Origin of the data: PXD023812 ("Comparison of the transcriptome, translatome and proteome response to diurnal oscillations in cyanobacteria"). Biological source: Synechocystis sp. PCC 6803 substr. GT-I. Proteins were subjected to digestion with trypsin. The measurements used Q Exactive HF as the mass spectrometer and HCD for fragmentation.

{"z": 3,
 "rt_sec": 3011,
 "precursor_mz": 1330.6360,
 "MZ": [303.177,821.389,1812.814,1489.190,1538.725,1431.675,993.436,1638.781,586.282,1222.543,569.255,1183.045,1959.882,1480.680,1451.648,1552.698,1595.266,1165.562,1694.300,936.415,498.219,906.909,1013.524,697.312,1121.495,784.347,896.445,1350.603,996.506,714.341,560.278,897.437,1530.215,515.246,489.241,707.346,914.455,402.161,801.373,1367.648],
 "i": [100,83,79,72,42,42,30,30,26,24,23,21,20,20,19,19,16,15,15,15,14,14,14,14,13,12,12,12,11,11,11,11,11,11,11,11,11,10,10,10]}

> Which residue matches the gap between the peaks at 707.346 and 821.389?
The observed gap, 114.043, agrees with the residue mass of asparagine (N), 114.043.

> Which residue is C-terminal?
Arginine, written R.

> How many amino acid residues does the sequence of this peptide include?
Length: 37 residues.

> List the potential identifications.
ALTDNAQSLVN[Deamidated]GAAQAVYNKFPYTTQTQGN[Deamidated]NFAADQR 95%

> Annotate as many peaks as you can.
303.177 -> y2 | 821.389 -> y7 | 1812.814 -> y16 | 1489.190 -> y27^2 | 1538.725 -> y28^2 | 1431.675 -> y26^2 | 993.436 -> y9 | 1638.781 -> y30^2 | 586.282 -> b6 | 1222.543 -> y11 | 569.255 -> b6-NH3 | 1183.045 -> y20^2 | 1959.882 -> y17 | 1480.680 -> y27-NH3^2 | 1451.648 -> y13 | 1552.698 -> y14 | 1595.266 -> y29^2 | 1694.300 -> y31-NH3^2 | 936.415 -> y8 | 498.219 -> b5-NH3 | 906.909 -> y16^2 | 1013.524 -> b10 | 697.312 -> b7-NH3 | 1121.495 -> y10 | 784.347 -> b8-NH3 | 896.445 -> b9-H2O | 1350.603 -> y12 | 996.506 -> b10-NH3 | 714.341 -> b7 | 560.278 -> y5 | 897.437 -> b9-NH3 | 1530.215 -> y28-NH3^2 | 515.246 -> b5 | 489.241 -> y4 | 707.346 -> y6 | 914.455 -> b9 | 402.161 -> internal-TDNA | 801.373 -> b8 | 1367.648 -> y24^2

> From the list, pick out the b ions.
b5, b6, b7, b8, b9 and b10.

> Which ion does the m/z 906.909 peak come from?
The identity of the m/z 906.909 peak is y16^2: the last 16 residues (PYTTQTQGNNFAADQR), charge 2+.